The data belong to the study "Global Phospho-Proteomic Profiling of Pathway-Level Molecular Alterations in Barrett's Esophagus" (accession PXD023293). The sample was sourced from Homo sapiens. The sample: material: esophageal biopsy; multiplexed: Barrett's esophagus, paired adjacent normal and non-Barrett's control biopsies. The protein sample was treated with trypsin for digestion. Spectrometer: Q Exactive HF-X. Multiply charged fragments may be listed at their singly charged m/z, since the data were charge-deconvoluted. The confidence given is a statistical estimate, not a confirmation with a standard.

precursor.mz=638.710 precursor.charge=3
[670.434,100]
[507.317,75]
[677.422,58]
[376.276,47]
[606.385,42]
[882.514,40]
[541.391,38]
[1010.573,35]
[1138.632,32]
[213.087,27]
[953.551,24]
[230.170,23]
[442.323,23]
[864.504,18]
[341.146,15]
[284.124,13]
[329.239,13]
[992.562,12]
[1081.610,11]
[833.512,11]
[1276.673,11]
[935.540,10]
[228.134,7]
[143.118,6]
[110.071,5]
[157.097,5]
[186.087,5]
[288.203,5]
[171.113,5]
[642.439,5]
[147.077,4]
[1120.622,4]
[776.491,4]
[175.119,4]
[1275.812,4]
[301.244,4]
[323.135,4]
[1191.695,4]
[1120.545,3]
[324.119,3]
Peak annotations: 143.118 is int. VA-28, 157.097 is int. GV, 171.113 is int. VA, 186.087 is int. GAG, 213.087 is int. PD, 228.134 is int. AGV, 230.170 is intact tag, 284.124 is int. PDA, 301.244 is a1, 329.239 is b1, 341.146 is int. PDAG, 376.276 is y1, 442.323 is b2, 507.317 is y2, 541.391 is b3, 606.385 is y3, 642.439 is a4, 670.434 is b4, 677.422 is y4, 776.491 is y5, 833.512 is y6, 864.504 is b6-18, 882.514 is b6, 935.540 is b7-18, 953.551 is b7, 992.562 is b8-18, 1010.573 is b8, 1081.610 is b9, 1120.622 is b10-18, 1138.632 is b10
Candidate: [+229.1629]-VLVEPDAGAGVAVMK[+229.1629]
Posterior probability: 0.99
Chemical formula: C80[13C]8H150N18[15N]2O24S; Calculated monoisotopic mass: 1913.1062 Da; Explained intensity: 94%; Protein match: Enoyl-CoA delta isomerase 1, mitochondrial (ECI1, P42126); Species: Homo sapiens; Observed mass: 1913.108 Da; Residues the ladder does not order: P5-D6